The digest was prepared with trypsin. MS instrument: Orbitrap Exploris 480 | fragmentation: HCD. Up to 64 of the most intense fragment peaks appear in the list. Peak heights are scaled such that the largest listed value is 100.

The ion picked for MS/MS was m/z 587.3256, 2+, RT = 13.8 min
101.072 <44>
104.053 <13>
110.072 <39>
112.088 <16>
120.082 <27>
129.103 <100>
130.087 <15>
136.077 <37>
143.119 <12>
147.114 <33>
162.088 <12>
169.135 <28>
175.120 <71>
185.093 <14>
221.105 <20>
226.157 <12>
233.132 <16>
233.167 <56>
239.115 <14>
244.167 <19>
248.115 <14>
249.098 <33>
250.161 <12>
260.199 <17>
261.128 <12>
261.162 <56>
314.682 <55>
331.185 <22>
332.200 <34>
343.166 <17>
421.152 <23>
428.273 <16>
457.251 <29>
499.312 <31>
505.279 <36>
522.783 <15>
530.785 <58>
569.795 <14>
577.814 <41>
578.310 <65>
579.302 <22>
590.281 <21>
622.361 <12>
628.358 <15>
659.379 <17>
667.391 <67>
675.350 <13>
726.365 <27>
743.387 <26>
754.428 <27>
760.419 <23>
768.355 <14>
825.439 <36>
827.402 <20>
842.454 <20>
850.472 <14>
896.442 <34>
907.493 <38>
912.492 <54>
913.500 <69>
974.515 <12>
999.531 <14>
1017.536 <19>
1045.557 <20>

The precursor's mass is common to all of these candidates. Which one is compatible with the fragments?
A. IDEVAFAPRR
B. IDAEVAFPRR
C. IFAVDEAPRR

Pick C, IFAVDEAPRR.

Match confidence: 0.99
Marked peaks: 112.09 = imm. R-NH3; 120.08 = imm. F; 175.12 = y1; 233.17 = a2; 261.16 = b2; 314.68 = y5 2+; 332.20 = b3; 428.27 = y3; 457.25 = y8 2+; 499.31 = y4; 530.79 = y9 2+; 628.36 = y5; 675.35 = b6; 726.37 = y6-NH3; 743.39 = y6; 825.44 = y7-NH3; 842.45 = y7; 913.50 = y8; 999.53 = b9